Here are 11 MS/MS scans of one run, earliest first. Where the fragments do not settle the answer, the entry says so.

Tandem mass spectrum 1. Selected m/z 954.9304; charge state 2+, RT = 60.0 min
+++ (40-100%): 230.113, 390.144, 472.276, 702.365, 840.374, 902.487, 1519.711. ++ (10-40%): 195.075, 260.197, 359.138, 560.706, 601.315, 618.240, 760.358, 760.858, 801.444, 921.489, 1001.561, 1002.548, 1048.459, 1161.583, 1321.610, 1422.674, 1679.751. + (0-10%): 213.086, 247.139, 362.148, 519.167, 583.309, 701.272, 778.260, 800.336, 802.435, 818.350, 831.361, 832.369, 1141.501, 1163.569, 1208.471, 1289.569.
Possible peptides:
1. TQC(+57.02)PTC(+57.02)C(+57.02)VTVTEPDLK (0.99)
Annotated peaks: b2-NH3 213.086; b2 230.113; y2 260.197; internal-C(+57.02)PT 359.138; a3 362.148; b3 390.144; y4 472.276; internal-C(+57.02)PTC(+57.02) 519.167; y5-H2O 583.309; y5 601.315; internal-PTC(+57.02)C(+57.02)V 618.240; y6 702.365; y13++ 760.358; y13++ isotope 760.858; y14-H2O++ 831.361; y14++ 840.374; y8 902.487; y9 1001.561; y10 1161.583; y11 1321.610; y13 1519.711; y14 1679.751

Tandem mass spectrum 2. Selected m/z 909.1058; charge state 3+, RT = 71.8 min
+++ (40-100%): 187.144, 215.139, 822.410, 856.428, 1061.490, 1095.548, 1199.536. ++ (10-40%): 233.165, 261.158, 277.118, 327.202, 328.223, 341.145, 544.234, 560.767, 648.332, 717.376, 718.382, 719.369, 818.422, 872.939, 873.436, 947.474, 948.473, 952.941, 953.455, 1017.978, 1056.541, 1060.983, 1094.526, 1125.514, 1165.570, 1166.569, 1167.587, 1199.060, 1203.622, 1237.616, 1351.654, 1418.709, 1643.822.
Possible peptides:
1. TLIFESEC(+57.02)TPQSQFSIHASSNVNK as its M+1 isotope (0.90)
Annotated peaks: a2 187.144; b2 215.139; y2 261.158; internal-FE 277.118; b3 328.223; y6 648.332; y7 719.369; y15++ 822.410; y8 856.428; y16++ 872.939; y16++ isotope 873.436; y17++ 952.941; y10 1056.541; y19++ 1060.983; y19++ isotope 1061.490; y20++ 1125.514; y21++ 1199.060; y11 1203.622; y13 1418.709; y15 1643.822

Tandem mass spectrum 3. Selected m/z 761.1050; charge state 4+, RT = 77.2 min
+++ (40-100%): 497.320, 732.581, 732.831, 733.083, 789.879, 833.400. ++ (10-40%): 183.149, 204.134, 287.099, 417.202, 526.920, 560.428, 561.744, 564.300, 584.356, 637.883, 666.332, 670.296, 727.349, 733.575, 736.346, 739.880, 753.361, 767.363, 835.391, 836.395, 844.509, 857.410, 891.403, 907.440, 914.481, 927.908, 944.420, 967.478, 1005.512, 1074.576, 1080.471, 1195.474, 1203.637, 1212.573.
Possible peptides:
1. LPC(+57.02)TTLC(+57.02)QVLHAVSHQDSC(+57.02)PGDSSSVGK as its M+1 isotope (0.90)
Annotated peaks: a2 183.149; y2 204.134; y9++ 417.202; y6 564.300; y27++++ 732.581; y27++++ isotope 732.831; y27++++ 2nd isotope 733.083; y8 736.346; y9 833.400; y18++ 927.908; y11 1080.471; y12 1195.474

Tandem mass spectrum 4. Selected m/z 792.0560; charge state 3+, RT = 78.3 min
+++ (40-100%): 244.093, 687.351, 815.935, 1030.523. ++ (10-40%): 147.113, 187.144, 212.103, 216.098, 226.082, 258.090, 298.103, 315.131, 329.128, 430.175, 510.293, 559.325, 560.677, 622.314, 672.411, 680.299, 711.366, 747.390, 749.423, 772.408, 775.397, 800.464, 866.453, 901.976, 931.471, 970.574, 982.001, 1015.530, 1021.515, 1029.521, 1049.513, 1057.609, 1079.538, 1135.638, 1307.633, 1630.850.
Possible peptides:
1. NEAPC(+57.02)ATPLIC(+57.02)SFGRPVDLEK (0.90)
Annotated peaks: y1 147.113; a2 216.098; b2-H2O 226.082; b2 244.093; internal-PC(+57.02) 258.090; b3-NH3 298.103; b3 315.131; internal-APC(+57.02) 329.128; internal-PC(+57.02)AT 430.175; y18+++ 687.351; y14++ 815.935; y15++ 866.453; y16++ 901.976; y17++ 982.001; y18-H2O++ 1021.515; y18++ 1030.523; b10-H2O 1049.513; y11 1307.633; y14 1630.850

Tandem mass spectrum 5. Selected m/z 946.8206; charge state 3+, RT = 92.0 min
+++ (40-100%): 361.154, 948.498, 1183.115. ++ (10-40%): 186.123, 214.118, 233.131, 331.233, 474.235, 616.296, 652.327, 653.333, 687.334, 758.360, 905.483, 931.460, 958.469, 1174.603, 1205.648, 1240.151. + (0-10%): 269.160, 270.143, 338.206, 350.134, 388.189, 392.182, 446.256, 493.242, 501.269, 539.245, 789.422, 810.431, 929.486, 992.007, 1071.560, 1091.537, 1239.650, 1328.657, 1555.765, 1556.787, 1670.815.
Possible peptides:
1. NVM(+15.99)IPATIAQLDNLQELSLHQC(+57.02)SVK (0.90)
Annotated peaks: a2 186.123; b2 214.118; internal-PAT 270.143; b3 361.154; b4 474.235; y4 493.242; y6 758.360; y8 958.469; y17++ 992.007; y9 1071.560; y21-NH3++ 1174.603; y21++ 1183.115; y22++ 1239.650; y22++ isotope 1240.151; y11 1328.657; y14 1670.815

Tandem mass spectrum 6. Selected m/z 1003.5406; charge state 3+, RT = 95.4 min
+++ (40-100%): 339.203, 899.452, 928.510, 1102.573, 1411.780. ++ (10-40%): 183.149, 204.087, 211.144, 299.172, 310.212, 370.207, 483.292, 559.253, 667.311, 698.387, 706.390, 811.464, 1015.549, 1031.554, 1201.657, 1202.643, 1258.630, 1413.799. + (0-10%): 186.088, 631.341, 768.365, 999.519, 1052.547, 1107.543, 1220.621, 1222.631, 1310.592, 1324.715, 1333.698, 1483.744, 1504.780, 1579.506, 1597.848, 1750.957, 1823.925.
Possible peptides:
1. NAIAITNISSSDAPLQPLVSSPSLQAAVDK as its M+1 isotope (0.90)
Annotated peaks: internal-PL-CO 183.149; b2 186.088; internal-PL 211.144; b3 299.172; internal-PLV 310.212; internal-PLQ 339.203; b4 370.207; b5 483.292; y6 631.341; b7 698.387; y14++ 706.390; b8 811.464; y9 928.510; y10 1015.549; y11 1102.573; y12 1201.657; b13 1258.630; y14 1411.780

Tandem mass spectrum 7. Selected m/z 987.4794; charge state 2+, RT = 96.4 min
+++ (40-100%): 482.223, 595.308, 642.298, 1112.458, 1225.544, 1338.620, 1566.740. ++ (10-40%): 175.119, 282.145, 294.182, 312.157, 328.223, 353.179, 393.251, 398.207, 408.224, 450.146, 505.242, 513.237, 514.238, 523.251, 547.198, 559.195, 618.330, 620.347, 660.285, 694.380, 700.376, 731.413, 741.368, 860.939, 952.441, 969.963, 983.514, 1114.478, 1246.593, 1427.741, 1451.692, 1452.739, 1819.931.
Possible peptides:
1. GPGPVDLLLC(+57.02)C(+57.02)GDFQAVR (0.90)
Annotated peaks: y1 175.119; internal-PVD 312.157; b5 408.224; b6-H2O 505.242; b6 523.251; b7-H2O 618.330; y5 620.347; b8-H2O 731.413; y9 1112.458; y10 1225.544; y11 1338.620; y13 1566.740

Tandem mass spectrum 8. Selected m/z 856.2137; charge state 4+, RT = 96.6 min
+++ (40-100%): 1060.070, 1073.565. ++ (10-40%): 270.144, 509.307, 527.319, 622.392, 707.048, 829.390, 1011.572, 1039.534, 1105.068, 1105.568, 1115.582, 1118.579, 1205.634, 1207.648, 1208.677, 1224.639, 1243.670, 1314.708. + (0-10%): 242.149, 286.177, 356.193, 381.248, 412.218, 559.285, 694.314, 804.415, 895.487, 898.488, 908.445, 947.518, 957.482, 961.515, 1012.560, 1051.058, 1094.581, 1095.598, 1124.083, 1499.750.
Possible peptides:
1. STVAALLQNLYQPTGGQLLLDGKPLPQYEHR as its M+1 isotope (0.60)
Annotated peaks: internal-VAA 242.149; b3-H2O 270.144; internal-LQN 356.193; b5-H2O 412.218; y19+++ 707.048; y6 829.390; y15-NH3++ 895.487; b9 898.488; b10 1011.572; y8 1039.534; y19-H2O++ 1051.058; y19++ 1060.070; y20-NH3++ 1115.582; y20++ 1124.083; y21++ 1205.634; y10 1224.639

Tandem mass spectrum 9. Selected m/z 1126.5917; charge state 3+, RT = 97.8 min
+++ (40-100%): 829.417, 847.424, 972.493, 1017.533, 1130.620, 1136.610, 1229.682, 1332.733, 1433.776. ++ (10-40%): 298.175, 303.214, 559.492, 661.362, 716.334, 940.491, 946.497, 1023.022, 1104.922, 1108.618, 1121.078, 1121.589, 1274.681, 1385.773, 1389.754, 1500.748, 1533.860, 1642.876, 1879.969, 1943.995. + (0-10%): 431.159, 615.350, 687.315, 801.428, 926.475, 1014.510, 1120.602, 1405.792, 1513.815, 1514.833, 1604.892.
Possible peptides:
1. QGLYDRLPPLPVTPGMEGAGVVIAVGEGVSDRK (0.90)
Annotated peaks: internal-PVT 298.175; y2 303.214; y12++ 615.350; y6 661.362; b6-NH3 716.334; b7-NH3 829.417; y8 847.424; b8-NH3 926.475; y9 946.497; y10 1017.533; p-H2O+++ 1120.602; y11 1130.620; b10-NH3 1136.610; y12 1229.682; b12-NH3 1332.733; y14 1385.773; b13-NH3 1433.776; y16 1513.815; b15 1604.892; y17 1642.876

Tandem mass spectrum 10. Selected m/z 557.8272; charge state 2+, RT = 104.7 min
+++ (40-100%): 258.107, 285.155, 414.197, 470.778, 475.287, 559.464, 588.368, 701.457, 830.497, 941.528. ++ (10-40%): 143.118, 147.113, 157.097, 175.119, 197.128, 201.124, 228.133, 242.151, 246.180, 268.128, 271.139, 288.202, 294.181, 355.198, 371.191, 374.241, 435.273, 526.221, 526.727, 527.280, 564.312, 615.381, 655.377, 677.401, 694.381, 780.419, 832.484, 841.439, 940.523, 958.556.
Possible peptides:
1. (+43.01)-IQEILTQVK (0.99)
Annotated peaks: y1 147.113; b1 157.097; internal-QV 228.133; y2 246.180; internal-QE 258.107; b2-NH3 268.128; b2 285.155; internal-QEI 371.191; y3 374.241; b3 414.197; y8-H2O++ 470.778; y4 475.287; b4 527.280; y5 588.368; y6 701.457; y7 830.497; y8-NH3 941.528; y8 958.556

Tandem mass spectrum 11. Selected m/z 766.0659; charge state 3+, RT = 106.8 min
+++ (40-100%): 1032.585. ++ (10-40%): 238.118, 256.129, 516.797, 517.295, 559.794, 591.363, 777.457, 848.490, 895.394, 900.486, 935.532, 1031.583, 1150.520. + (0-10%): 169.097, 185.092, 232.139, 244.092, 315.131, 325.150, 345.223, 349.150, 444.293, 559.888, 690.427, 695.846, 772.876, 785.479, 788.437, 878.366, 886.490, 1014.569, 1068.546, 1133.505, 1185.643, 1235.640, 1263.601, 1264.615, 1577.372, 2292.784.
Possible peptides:
1. GGFSFGNVEPASLPSASVFVLGR as its M+1 isotope (0.90)
Annotated peaks: internal-PA 169.097; internal-PS 185.092; y2 232.139; internal-PAS-H2O 238.118; internal-PAS 256.129; y3 345.223; b4 349.150; y4 444.293; y10++ 516.797; y10++ isotope 517.295; y5 591.363; y6 690.427; y7 777.457; y8 848.490; b9-NH3 878.366; b9 895.394; y18++ 900.486; y9 935.532; y10-H2O 1014.569; y10 1032.585; b12-NH3 1133.505; b12 1150.520; b13 1263.601; b13 isotope 1264.615

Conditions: Source organism: Homo sapiens. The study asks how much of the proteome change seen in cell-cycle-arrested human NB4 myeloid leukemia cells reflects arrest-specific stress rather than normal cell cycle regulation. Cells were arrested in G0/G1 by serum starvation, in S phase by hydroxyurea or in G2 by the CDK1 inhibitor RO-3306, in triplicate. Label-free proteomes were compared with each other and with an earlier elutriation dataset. Sample details: strain: NB4; material: cells; medium: RPMI-1640; method: label-free nanoLC-MS/MS, Q Exactive, Top10 HCD. The digestion used trypsin. The fragments were produced by HCD.